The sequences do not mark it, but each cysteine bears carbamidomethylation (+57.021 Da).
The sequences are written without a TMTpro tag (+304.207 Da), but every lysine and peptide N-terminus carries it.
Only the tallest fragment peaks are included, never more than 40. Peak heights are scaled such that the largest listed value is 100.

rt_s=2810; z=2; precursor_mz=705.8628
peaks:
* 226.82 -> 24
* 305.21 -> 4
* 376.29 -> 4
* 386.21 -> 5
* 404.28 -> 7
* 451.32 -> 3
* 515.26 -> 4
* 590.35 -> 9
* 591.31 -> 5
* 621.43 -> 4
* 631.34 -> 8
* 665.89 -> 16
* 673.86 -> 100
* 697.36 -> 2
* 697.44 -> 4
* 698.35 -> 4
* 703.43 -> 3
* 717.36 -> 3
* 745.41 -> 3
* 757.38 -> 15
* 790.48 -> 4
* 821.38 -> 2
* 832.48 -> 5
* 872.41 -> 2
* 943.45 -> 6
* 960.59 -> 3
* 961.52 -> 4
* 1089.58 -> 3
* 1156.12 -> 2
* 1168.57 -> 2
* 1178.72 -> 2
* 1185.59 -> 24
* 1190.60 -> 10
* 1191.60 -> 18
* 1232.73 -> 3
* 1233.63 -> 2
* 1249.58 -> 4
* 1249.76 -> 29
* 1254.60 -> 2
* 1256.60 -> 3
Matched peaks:
821.38: y6+
404.28: b1+
590.35: b3+
703.43: b4+
832.48: b5+
961.52: b6+
1089.58: b7+
386.21: y3-CH4SO+
515.26: y4-CH4SO+
757.38: y6-CH4SO+
872.41: y7-CH4SO+
943.45: y8-CH4SO+
376.29: a1+
673.86: precursor-CH4SO++
697.36: precursor-NH3++
305.21: intact tag
Plausible peptides: {"VADLEEQM[Oxidation]R": "highly likely, 90%"}
Modifications: oxidation on M8
Calculated monoisotopic mass: 1409.7145 Da
Cleavages seen: 6 of 8
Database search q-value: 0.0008
Protein: Uncharacterized protein (Bd0635, Q6MQ49)
Taxon: Bdellovibrio bacteriovorus
Residues whose order the peaks leave open: A2-D3, M8-R9

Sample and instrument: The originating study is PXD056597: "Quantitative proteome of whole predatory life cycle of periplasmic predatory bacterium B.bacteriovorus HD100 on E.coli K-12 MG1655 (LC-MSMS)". This one is from Bdellovibrio bacteriovorus HD100. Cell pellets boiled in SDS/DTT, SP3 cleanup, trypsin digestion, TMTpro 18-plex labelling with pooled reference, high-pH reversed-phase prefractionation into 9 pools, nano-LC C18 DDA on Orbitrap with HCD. Experimental condition: strain: HD100 and K-12 MG1655; material: cell pellet; genotype: wild type; medium: Ca/HEPES buffer. Proteins were digested with trypsin. Spectra were acquired on Orbitrap Fusion Lumos.